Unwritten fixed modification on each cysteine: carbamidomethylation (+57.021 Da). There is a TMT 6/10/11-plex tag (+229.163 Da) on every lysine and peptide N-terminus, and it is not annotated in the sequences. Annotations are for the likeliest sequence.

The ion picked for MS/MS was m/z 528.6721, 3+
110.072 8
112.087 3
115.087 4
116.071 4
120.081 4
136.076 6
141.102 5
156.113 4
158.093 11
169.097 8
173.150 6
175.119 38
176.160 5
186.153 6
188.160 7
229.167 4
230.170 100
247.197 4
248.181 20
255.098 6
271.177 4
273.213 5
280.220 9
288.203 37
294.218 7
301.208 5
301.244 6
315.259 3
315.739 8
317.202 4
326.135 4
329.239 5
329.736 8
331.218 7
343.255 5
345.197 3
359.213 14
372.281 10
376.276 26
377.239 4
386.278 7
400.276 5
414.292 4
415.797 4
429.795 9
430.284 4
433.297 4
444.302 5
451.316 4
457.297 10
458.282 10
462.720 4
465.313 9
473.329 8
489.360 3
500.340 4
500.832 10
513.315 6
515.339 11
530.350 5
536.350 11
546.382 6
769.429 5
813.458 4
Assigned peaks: Imm-R-NH3 (112.087), y1-NH3 (158.093), y1 (175.119), tag ion (230.170), b1++ (294.218), b2++ (329.736), b3++ (386.278), b4++ (429.795), b5++ (465.313), b6++ (500.832), y5 (513.315), b7++ (536.350), y9 (813.458)
Peptide: KALSAAAPALGR (almost certain, 98%)
Modifications: only the fixed ones; Theoretical neutral mass: 1582.9925 Da; Mass error: +1.3 ppm; Intensity explained: 38%; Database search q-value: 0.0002; Precursor neutral mass: 1582.994 Da; Order not shown by the fragments: P8-G11

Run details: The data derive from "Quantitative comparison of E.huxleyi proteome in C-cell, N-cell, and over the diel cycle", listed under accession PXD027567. The analysed material came from Emiliania huxleyi. Digest: trypsin. Instrument and fragmentation method: Q Exactive HF, HCD.